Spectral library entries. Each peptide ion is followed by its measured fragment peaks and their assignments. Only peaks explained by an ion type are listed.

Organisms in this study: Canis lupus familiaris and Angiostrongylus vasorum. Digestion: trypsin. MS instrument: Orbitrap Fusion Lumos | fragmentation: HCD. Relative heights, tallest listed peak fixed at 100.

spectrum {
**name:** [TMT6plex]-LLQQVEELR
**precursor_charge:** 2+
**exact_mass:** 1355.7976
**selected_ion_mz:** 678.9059
m/z        norm. int. Annotation
158.09     9          y1-NH3
175.12     36         y1
230.17     100        tag ion
271.18     9          y2-NH3
288.20     53         y2
315.26     20         a1
343.25     31         b1
417.24     14         y3
456.34     23         b2
584.40     24         b3
712.45     27         b4
811.52     13         b5
884.44     9          y7-NH3
901.47     19         y7
940.57     32         b6
1014.56    36         y8
1069.61    34         b7
}
Confidence: 99%

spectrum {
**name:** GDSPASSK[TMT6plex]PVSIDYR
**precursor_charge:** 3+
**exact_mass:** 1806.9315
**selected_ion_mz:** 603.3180
m/z        norm. int. Annotation
141.10     10         internal-PA-CO
145.06     3          a2
157.10     5          internal-SP-CO
158.09     2          y1-NH3
167.08     2          internal-SP-H2O
169.10     10         internal-PA
169.13     5          internal-PV-CO
173.06     8          b2
175.12     10         y1
185.09     5          internal-SP
197.13     6          internal-PV
230.17     32         tag ion
238.12     7          internal-SPA-H2O
242.08     4          b3-H2O
256.13     8          internal-SPA
260.09     3          b3
266.15     2          internal-PVS-H2O
284.16     5          internal-PVS
321.16     7          y2-NH3
338.18     100        y2
339.13     3          b4-H2O
427.29     9          internal-SK[TMT6plex]-H2O
436.18     2          y3-NH3
445.30     6          internal-SK[TMT6plex]
453.21     2          y3
512.27     4          internal-PVSID
514.32     11         internal-SSK[TMT6plex]-H2O
532.33     16         internal-SSK[TMT6plex]
647.37     10         y9++
653.32     15         y5
690.89     33         y10++
700.42     6          internal-PASSK[TMT6plex]
726.40     30         y11++
752.39     6          y6
774.93     15         y12++
831.43     3          y7-H2O
832.42     4          y7-NH3
849.44     85         y7
}
Confidence: 99%